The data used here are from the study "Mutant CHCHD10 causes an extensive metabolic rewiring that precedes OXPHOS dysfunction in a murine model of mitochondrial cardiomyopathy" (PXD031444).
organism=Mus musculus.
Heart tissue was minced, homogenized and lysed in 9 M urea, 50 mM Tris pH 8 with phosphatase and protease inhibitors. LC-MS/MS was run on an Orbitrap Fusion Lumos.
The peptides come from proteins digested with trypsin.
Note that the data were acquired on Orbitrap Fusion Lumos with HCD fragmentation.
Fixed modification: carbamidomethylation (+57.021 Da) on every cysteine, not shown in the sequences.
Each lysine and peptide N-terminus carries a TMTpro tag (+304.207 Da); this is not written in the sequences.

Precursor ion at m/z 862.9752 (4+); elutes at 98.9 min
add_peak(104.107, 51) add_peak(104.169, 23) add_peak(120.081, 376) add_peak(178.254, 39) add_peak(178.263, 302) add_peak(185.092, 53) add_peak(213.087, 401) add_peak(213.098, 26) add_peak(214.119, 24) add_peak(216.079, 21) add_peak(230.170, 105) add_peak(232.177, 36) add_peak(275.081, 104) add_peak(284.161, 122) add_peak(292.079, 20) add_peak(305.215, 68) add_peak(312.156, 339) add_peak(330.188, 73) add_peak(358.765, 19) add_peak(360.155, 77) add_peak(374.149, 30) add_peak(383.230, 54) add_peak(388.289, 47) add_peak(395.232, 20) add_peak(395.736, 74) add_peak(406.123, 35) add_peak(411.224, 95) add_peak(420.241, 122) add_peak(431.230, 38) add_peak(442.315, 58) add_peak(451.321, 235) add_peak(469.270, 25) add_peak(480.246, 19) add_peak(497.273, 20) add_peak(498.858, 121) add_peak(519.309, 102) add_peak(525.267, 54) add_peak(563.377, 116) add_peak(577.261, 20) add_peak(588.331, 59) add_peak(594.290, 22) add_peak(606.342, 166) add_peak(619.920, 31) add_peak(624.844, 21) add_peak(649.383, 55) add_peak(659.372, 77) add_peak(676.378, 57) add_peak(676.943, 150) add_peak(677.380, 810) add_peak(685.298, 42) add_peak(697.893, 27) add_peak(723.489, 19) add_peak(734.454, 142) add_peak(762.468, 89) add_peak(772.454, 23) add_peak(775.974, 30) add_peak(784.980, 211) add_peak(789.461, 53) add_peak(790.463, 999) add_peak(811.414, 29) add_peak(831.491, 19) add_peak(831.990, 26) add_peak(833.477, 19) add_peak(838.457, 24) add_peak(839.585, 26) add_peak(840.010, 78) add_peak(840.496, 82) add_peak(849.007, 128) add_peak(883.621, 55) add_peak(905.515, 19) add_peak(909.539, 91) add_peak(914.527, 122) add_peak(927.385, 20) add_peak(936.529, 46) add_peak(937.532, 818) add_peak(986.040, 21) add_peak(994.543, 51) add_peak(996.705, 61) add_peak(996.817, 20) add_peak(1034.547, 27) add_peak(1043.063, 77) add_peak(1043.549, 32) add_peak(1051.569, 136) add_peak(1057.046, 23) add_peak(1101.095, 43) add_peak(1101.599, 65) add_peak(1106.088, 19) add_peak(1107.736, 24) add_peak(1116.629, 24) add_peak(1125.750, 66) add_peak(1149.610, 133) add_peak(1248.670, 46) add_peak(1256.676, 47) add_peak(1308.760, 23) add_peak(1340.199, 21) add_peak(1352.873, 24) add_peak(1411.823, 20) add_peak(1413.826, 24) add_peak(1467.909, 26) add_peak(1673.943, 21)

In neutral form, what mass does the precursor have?
Evaluating 4 × (m/z − 1.00728) gives 3447.872 Da.

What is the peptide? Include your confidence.
DVSALFPDVVNCMQTDNLELKK
Match probability: 99%

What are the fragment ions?
  451.321 y1
  883.621 y2
  442.315 y2^2
  996.705 y3
  498.858 y3^2
  1125.750 y4
  563.377 y4^2
  619.920 y5^2
  1352.873 y6
  676.943 y6^2
  1467.909 y7
  734.454 y7^2
  784.980 y8^2
  849.007 y9^2
  914.527 y10^2
  994.543 y11^2
  1051.569 y12^2
  1101.095 y13^2
  1256.676 y16^2
  420.241 b1
  519.309 b2
  606.342 b3
  677.380 b4
  790.463 b5
  937.532 b6
  1149.610 b8
  1248.670 b9
  1107.736 y4-H2O
  775.974 y8-H2O^2
  840.010 y9-H2O^2
  840.496 y9-NH3^2
  905.515 y10-H2O^2
  588.331 b3-H2O
  659.372 b4-H2O
  772.454 b5-H2O
  649.383 a4
  762.468 a5
  909.539 a6
  185.092 internal PD-CO
  213.087 internal PD
  214.119 internal VN
  275.081 internal NC
  292.079 internal CM
  312.156 internal PDV
  360.155 internal FPD
  374.149 internal VNC
  406.123 internal NCM
  411.224 internal PDVV
  525.267 internal PDVVN
  685.298 internal PDVVNC
  120.081 imm F
  305.215 tag ion
  1101.599 y13^2 iso1

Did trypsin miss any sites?
Total missed: 1 (after K21).

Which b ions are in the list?
b1, b2, b3, b4, b5, b6, b8 and b9.